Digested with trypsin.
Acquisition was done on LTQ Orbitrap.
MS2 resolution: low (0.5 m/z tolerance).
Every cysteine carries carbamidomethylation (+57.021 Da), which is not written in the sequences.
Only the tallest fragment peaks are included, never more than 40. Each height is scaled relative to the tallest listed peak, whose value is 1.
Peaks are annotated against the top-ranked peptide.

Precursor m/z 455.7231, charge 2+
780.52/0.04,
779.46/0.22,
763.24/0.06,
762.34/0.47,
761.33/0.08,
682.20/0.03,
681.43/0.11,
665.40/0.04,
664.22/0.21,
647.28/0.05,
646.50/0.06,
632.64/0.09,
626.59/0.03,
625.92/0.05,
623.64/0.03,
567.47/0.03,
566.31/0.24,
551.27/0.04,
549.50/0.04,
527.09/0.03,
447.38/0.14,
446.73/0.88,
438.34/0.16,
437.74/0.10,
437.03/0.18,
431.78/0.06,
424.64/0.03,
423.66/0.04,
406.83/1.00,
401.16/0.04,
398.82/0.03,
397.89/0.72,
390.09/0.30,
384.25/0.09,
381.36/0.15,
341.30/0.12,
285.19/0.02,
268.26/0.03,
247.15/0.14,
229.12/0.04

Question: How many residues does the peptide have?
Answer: 7 residues long.

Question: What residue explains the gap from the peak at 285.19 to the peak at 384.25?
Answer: For a gap of 99.06, the match is valine (V), with residue mass 99.07.

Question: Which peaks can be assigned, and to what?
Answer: 247.15 y2, 527.09 y4, 285.19 b2, 384.25 b3, 551.27 b4, 664.22 b5, 779.46 b6, 229.12 y2-H2O, 268.26 b2-NH3, 566.31 b5-H3PO4, 681.43 b6-H3PO4, 761.33 b6-H2O, 762.34 b6-NH3, 341.30 b6-H3PO4^2+, 406.83 precursor-H3PO4^2+, 446.73 precursor-H2O^2+, 567.47 b5-H3PO4 M+1, 665.40 b5 M+1, 763.24 b6-NH3 M+1, 780.52 b6 M+1

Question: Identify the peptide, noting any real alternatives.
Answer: QRVS[Phospho]IDL
Match probability: 0.99